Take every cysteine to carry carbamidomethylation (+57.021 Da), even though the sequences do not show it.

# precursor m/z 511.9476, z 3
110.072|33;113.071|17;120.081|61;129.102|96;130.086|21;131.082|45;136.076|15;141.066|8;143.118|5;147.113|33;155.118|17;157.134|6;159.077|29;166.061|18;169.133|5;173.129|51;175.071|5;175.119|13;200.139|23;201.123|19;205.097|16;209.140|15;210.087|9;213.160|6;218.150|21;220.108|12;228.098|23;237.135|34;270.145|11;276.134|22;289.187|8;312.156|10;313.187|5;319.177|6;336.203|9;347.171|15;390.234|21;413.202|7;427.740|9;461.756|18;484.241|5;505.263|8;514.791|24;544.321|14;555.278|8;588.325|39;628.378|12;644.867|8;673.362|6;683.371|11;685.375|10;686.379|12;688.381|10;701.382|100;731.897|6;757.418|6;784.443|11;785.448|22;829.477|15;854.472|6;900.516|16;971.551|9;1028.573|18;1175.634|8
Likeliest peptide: ASSIFGAAKPVDTAAK
Chance of being right: 99%
Runners-up: -
Modified residues: none
Elemental formula: C68H112N18O22
Calculated mass: 1532.8199 Da
Precursor error: +0.7 ppm
Cleavages seen: 14 of 15
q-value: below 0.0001
Measured neutral mass: 1532.821 Da
Residues whose order the peaks leave open: P10-V11
Fragment ions:
110.072|33 [?];113.071|17 [?];120.081|61 [imm. F];129.102|96 [y1-H2O];130.086|21 [y1-NH3];131.082|45 [a2];136.076|15 [?];141.066|8 [b2-H2O];143.118|5 [?];147.113|33 [y1];155.118|17 [?];157.134|6 [?];159.077|29 [b2];166.061|18 [?];169.133|5 [?];173.129|51 [?];175.071|5 [internal-SS];175.119|13 [?];200.139|23 [y2-H2O];201.123|19 [y2-NH3];205.097|16 [internal-FG];209.140|15 [?];210.087|9 [?];213.160|6 [?];218.150|21 [y2];220.108|12 [?];228.098|23 [b3-H2O];237.135|34 [?];270.145|11 [?];276.134|22 [internal-FGA];289.187|8 [y3];312.156|10 [internal-PVD];313.187|5 [?];319.177|6 [?];336.203|9 [?];347.171|15 [internal-FGAA];390.234|21 [y4];413.202|7 [internal-PVDT];427.740|9 [?];461.756|18 [?];484.241|5 [internal-PVDTA];505.263|8 [y5];514.791|24 [y11²⁺];544.321|14 [?];555.278|8 [internal-PVDTAA];588.325|39 [y12²⁺];628.378|12 [?];644.867|8 [y13²⁺];673.362|6 [?];683.371|11 [y7-H2O];685.375|10 [?];686.379|12 [?];688.381|10 [y14²⁺];701.382|100 [y7];731.897|6 [y15²⁺];757.418|6 [?];784.443|11 [?];785.448|22 [?];829.477|15 [y8];854.472|6 [?];900.516|16 [y9];971.551|9 [y10];1028.573|18 [y11];1175.634|8 [y12]

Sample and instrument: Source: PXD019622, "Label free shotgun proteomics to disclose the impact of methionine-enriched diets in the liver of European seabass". Organism(s): Dicentrarchus labrax. Conditions of this sample: material: liver; time: 85 days of feeding. Cleaved with trypsin. Tandem mass spectra were obtained on Q Exactive.